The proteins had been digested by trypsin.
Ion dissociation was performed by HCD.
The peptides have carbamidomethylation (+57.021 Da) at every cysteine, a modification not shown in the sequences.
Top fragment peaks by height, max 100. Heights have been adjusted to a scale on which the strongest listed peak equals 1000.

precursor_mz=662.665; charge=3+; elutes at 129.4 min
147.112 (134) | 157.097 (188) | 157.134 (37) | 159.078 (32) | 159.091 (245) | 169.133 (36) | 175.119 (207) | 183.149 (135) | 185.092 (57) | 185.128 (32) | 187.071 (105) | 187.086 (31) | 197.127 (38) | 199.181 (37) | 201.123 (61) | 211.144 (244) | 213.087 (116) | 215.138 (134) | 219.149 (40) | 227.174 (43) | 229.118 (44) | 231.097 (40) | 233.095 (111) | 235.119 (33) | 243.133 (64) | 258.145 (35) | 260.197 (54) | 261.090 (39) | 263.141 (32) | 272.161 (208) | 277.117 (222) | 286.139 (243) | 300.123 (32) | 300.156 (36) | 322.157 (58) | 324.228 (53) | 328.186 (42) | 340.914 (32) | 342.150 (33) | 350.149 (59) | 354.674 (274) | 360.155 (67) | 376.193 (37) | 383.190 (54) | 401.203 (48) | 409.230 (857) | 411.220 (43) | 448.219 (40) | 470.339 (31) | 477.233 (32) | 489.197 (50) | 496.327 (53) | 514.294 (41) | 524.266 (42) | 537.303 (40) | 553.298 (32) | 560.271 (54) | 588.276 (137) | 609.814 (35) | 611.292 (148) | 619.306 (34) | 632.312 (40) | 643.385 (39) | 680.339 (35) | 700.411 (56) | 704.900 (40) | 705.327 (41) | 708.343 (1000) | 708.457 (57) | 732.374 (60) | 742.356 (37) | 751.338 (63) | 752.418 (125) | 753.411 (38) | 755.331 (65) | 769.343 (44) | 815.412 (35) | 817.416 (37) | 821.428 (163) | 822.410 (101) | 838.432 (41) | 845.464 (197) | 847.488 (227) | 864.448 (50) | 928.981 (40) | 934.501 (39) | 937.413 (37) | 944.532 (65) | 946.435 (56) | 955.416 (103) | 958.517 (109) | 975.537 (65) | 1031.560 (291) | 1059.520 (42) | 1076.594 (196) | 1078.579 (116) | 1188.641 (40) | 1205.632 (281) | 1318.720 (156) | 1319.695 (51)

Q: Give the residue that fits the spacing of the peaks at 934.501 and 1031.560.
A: A gap of 97.059 fits proline (P), residue mass 97.053.

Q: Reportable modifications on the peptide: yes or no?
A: The answer is no.

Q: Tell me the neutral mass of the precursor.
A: By the relation M = (m/z − 1.00728) × 3, M is 1984.973 Da.

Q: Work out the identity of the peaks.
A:
y(1)+: 175.12
y(3)+: 409.23
y(4)+: 524.27
y(5)+: 611.29
y(6)+: 708.34
y(6)++: 354.67
y(7)+: 821.43
y(7)++: 411.22
y(8)+: 934.50
y(9)+: 1031.56
y(15)++: 928.98
b(2)+: 231.10
b(6)+: 769.34
b(7)+: 955.42
b(2)-H2O+: 213.09
b(3)-H2O+: 360.16
b(4)-H2O+: 489.20
b(5)-H2O+: 588.28
b(6)-H2O+: 751.34
b(7)-H2O+: 937.41
int PL-CO: 183.15
int PS: 185.09
int LL-CO: 199.18
int EV-CO: 201.12
int PL: 211.14
int LL: 227.17
int EV: 229.12
int PH: 235.12
int VY: 263.14
int FE: 277.12
int YW-CO: 322.16
int PLL: 324.23
int YW: 350.15
int TFEV: 477.23
imm. W: 159.09

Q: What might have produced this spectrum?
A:
1) ETFEVYWPLLPSDPHR | 99%
Apparently also in the isolation window: VGEITGLIETQFGFHVIK (3+), giving y(1)+ 147.11, b(2)+ 157.10, y(2)+ 260.20, b(3)+ 286.14, y(4)+ 496.33, y(6)+ 700.41, y(7)+ 847.49, y(8)+ 975.54, y(9)+ 1076.59, y(10)+ 1205.63, y(11)+ 1318.72